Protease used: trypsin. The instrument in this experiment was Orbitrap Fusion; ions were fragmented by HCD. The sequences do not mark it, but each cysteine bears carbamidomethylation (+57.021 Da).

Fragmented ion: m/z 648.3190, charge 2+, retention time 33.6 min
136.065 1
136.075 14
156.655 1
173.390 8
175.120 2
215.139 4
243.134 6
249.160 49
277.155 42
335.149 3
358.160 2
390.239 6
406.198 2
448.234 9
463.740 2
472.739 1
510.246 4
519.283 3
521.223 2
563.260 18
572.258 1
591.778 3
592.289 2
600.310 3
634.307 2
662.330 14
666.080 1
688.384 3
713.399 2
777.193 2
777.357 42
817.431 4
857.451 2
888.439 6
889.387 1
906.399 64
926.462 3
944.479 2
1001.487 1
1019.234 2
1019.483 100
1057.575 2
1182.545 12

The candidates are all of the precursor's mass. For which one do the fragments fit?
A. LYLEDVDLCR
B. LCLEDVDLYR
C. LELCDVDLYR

Option A: LYLEDVDLCR.

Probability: 99%
Labelled peaks: y1 = 175.120 | y2 = 335.149 | y3 = 448.234 | y4 = 563.260 | y5 = 662.330 | y6 = 777.357 | y7 = 906.399 | y8 = 1019.483 | y8 2+ = 510.246 | y9 = 1182.545 | y9 2+ = 591.778 | b2 = 277.155 | b3 = 390.239 | b4 = 519.283 | b5 = 634.307 | a2 = 249.160 | int LE-CO = 215.139 | int LE = 243.134 | int LED = 358.160 | int YLE = 406.198 | int YLED = 521.223 | immonium Y = 136.075